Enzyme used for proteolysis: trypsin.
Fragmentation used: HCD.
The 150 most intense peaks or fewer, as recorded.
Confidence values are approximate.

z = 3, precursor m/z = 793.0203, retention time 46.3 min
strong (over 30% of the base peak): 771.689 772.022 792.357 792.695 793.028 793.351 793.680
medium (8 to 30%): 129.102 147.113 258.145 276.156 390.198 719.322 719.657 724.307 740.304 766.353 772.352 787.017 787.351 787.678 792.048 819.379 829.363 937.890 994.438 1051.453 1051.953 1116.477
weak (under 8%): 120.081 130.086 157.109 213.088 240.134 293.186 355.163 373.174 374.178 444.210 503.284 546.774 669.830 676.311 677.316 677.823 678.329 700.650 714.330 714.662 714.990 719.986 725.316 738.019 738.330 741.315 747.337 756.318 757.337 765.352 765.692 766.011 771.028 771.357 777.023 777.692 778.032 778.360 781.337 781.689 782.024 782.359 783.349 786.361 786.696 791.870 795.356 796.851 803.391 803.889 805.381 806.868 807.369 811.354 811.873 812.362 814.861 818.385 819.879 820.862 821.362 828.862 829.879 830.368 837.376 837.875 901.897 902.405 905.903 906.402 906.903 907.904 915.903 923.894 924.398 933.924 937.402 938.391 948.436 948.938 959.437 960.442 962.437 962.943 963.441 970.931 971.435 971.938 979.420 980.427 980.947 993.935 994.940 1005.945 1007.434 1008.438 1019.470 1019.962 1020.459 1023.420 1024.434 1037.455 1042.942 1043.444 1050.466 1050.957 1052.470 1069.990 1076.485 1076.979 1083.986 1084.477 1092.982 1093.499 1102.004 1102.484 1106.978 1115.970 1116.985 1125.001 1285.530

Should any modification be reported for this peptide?
Yes. To be listed: oxidation on M4 and dioxidation on W15.

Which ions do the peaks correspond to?
147.113 [y_1 +K] | 276.156 [y_2 +E] | 390.198 [y_3 +N] | 503.284 [y_4 +L] | 546.774 [y_8++] | 677.823 [y_10++ +FD] | 819.379 [y_13++ +APD] | 740.304 [b_6] | 811.354 [b_7 +A] | 1023.420 [b_9 +PD] | 1285.530 [b_11 +FD] | 828.862 [b_14++ +RSQ] | 937.890 [b_15++ +W[Dioxidation]] | 994.438 [b_16++ +L] | 1051.453 [b_17++ +N] | 1115.970 [b_18++ +E] | 129.102 [y_1-H2O] | 130.086 [y_1-NH3] | 258.145 [y_2-H2O] | 373.174 [y_3-NH3] | 1102.484 [y_18-NH3++] | 747.337 [b_7-CH4SO] | 756.318 [b_13-NH3++] | 1042.942 [b_17-NH3++] | 1106.978 [b_18-H2O++] | 783.349 [a_7] | 771.689 [parent-CH4SO+++] | 787.017 [parent-H2O+++] | 793.028 [parent+++] | 120.081 [imm F] | 678.329 [y_10++ isotope] | 772.022 [parent-CH4SO+++ isotope] | 772.352 [parent-CH4SO+++ 2nd isotope] | 787.351 [parent-H2O+++ isotope] | 787.678 [parent-H2O+++ 2nd isotope] | 812.362 [b_7 isotope] | 819.879 [y_13++ isotope] | 829.363 [b_14++ isotope] | 938.391 [b_15++ isotope] | 994.940 [b_16++ isotope] | 1043.444 [b_17-NH3++ isotope] | 1051.953 [b_17++ isotope] | 1116.477 [b_18++ isotope] | 1116.985 [b_18++ 2nd isotope]

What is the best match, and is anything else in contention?
RYTM[Oxidation]GDAPDFDRSQW[Dioxidation]LNEK
Confidence: 85%
Other candidates: anything else (prob. 15%)

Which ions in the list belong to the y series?
y1, y2, y3, y4, y8, y10 and y13.

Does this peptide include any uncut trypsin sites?
missed=2; after R1 and R12.

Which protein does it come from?
Glutathione S-transferase Mu 1 (Gstm1, P10649, Mus musculus), residues 32 to 50 (other genes whose proteins hold it: 1).